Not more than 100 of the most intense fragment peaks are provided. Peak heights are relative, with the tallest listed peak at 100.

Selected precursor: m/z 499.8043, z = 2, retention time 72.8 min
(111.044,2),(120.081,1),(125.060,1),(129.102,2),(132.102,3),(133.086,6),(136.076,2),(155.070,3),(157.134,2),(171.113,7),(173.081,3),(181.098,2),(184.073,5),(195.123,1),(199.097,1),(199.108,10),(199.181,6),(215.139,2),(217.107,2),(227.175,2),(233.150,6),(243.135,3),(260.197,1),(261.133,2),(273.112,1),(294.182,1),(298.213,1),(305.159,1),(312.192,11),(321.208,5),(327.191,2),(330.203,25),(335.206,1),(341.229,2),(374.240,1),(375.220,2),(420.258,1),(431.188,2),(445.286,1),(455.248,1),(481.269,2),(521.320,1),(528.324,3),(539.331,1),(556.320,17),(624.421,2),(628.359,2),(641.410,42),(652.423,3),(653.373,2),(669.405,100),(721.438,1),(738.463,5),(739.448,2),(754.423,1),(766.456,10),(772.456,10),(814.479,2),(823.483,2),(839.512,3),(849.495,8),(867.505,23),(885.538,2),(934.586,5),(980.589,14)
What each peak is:
ion	m/z
y1	132.102
y2	233.150
y3	330.203
y7	814.479
b3	341.229
b5	556.320
b6	669.405
b6^2	335.206
b7	766.456
b8	867.505
y2-H2O	215.139
y3-H2O	312.192
b7-NH3^2	375.220
b8-H2O	849.495
a2	157.134
a5	528.324
a6	641.410
a7	738.463
a8	839.512
internal PT-CO	171.113
internal PT-H2O	181.098
internal PT	199.108
Call: ALRSQLPTL
Est. probability: 0.99
PTMs: none
Error: +2.0 ppm
Share of listed intensity explained: 72%
Precursor neutral mass: 997.594 Da
Looks chimeric with: IIAEVVNKI/2 at m/z 499.82, with b2 227.175, y2 260.197, b3 298.213, y3 374.240, y7 772.456, y8 885.538

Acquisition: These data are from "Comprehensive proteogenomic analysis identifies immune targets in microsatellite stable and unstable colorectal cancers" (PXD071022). Organism: Homo sapiens. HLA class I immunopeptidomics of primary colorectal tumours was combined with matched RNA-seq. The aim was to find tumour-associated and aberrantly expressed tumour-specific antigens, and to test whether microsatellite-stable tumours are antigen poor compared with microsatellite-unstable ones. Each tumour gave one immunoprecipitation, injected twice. Conditions of this sample: material: primary tumor tissue (colon); clinical group: colorectal adenocarcinoma; extract: HLA class I peptides (W6/32 immunoprecipitation). The peptides were not produced by a protease digestion step. Mass spectrometer: Orbitrap Ascend.